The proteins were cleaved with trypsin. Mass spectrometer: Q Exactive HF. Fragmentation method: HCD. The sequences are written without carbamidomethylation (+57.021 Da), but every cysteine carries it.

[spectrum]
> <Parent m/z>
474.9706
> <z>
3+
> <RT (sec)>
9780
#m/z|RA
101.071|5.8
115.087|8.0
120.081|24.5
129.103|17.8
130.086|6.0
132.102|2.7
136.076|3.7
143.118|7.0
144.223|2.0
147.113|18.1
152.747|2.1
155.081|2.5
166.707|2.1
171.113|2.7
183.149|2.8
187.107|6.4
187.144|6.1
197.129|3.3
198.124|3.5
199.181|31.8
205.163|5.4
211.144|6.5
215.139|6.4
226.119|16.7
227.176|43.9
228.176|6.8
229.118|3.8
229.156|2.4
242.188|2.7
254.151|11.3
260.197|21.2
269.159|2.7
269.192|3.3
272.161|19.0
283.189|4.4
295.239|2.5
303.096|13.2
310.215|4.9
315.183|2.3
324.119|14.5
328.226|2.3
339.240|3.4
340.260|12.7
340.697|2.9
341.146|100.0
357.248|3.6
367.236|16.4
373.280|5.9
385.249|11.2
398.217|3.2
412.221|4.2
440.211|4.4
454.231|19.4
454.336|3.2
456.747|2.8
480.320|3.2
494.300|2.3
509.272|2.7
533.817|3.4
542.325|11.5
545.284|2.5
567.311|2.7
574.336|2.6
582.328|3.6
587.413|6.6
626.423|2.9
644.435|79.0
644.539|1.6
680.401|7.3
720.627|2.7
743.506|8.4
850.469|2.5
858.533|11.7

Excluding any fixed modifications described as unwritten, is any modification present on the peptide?
No reportable modification.

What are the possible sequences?
IIIPQDVGLTILK
P(correct): 0.99

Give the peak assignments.
147.113	y1+ +K
260.197	y2+ +L
373.280	y3+ +I
187.144	y3++
587.413	y5+ +LT
644.435	y6+ +G
743.506	y7+ +V
858.533	y8+ +D
542.325	y10++ +PQ
227.176	b2+ +II
340.260	b3+ +I
680.401	b6+ +PQD
129.103	y1-H2O+
130.086	y1-NH3+
242.188	y2-H2O+
229.156	y4-NH3++
626.423	y6-H2O+
533.817	y10-NH3++
199.181	a2+
254.151	int GLT-H2O
272.161	int GLT
310.215	int LTI-H2O
328.226	int LTI
341.146	int PQD
440.211	int PQDV
454.231	int IPQD
101.071	Q immonium

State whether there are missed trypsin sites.
None present.